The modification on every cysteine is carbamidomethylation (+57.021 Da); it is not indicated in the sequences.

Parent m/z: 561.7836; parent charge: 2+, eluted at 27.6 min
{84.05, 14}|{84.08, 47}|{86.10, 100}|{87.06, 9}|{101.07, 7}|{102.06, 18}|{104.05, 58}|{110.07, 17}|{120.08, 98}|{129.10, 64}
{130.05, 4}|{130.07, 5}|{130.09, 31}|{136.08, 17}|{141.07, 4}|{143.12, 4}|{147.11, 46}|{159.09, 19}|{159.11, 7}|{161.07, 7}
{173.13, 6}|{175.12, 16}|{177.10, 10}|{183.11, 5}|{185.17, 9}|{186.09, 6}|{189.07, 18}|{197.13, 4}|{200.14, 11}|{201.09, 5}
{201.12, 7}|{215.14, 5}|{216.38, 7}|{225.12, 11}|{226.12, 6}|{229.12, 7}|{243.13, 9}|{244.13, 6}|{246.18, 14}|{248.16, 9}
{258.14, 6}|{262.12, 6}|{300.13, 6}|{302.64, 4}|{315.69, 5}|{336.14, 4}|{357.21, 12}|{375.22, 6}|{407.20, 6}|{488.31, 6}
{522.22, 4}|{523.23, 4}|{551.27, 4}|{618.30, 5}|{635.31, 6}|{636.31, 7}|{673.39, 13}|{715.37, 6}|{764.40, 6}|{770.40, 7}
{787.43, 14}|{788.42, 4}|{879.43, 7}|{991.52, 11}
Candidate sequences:
- MGFNGQLEVK (near certain, 99%)
Modified residues: none; Calculated monoisotopic mass: 1121.5539 Da; Mass error: -1.1 ppm; Taxon: Echinococcus multilocularis; Neutral mass: 1121.553 Da
Peaks accounted for:
| m/z | ion |
|---|---|
| 84.05 | imm E-H2O |
| 84.08 | imm K-NH3 |
| 86.10 | imm L/I |
| 87.06 | imm N |
| 101.07 | imm Q |
| 102.06 | imm E |
| 104.05 | imm M |
| 120.08 | imm F |
| 129.10 | y1-H2O |
| 130.09 | y1-NH3 |
| 147.11 | y1 |
| 161.07 | a2 |
| 186.09 | int GQ |
| 189.07 | b2 |
| 201.12 | int EV-CO |
| 215.14 | int LE-CO |
| 225.12 | int LE-H2O |
| 229.12 | int EV |
| 243.13 | int LE |
| 246.18 | y2 |
| 262.12 | int FN |
| 300.13 | int NGQ |
| 336.14 | b3 |
| 357.21 | y3-H2O |
| 375.22 | y3 |
| 673.39 | y6 |
| 770.40 | y7-NH3 |
| 787.43 | y7 |
| 991.52 | y9 |

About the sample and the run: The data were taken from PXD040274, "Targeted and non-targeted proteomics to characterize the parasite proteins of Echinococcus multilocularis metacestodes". Source species: Echinococcus multilocularis. Enzyme: trypsin. Ions fragmented via HCD.